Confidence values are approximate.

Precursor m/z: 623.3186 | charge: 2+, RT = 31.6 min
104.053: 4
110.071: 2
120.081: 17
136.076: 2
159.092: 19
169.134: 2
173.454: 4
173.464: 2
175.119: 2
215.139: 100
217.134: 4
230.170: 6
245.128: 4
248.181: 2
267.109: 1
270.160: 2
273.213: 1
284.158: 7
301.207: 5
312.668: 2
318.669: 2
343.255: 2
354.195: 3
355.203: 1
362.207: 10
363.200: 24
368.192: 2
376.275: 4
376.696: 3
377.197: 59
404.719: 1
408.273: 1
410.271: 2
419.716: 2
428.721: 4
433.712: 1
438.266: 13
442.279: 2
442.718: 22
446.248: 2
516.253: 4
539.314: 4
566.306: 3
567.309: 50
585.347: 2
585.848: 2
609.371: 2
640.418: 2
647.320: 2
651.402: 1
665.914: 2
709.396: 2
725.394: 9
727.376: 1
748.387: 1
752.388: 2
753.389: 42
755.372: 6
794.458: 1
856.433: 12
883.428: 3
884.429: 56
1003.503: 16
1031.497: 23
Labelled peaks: 104.05 is imm. M | 110.07 is imm. H | 120.08 is imm. F | 159.09 is imm. W | 215.14 is y2+ | 217.13 is internal FP-CO | 230.17 is whole tag | 245.13 is internal FP | 267.11 is internal HE | 273.21 is a1+ | 301.21 is b1+ | 362.21 is y3+ | 368.19 is b4-H2O++ | 377.20 is b4++ | 410.27 is a2+ | 433.71 is b5-H2O++ | 438.27 is b2+ | 442.72 is b5++ | 516.25 is b6++ | 539.31 is a3+ | 567.31 is b3+ | 725.39 is a4+ | 753.39 is b4+ | 856.43 is a5+ | 884.43 is b5+ | 1003.50 is a6+ | 1031.50 is b6+
Putative peptide: (tmt)-AHEWMFPV
Est. probability: 0.98
Modified residues: a TMT 6/10/11-plex tag on the N-terminus
Chemical formula: C57[13C]4H85N12[15N]O13S
Calculated mass: 1244.6215 Da
Explained intensity: 81%
Cleavages seen: 6 of 7
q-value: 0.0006
Order taken from the database: P7-V8

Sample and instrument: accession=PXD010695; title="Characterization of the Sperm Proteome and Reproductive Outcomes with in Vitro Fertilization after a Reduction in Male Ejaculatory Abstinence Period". The biological material was derived from Homo sapiens. The sample: material: sperm from semen; clinical group: normal. Digestion enzyme: trypsin. How were the spectra acquired? On Orbitrap Fusion, using HCD.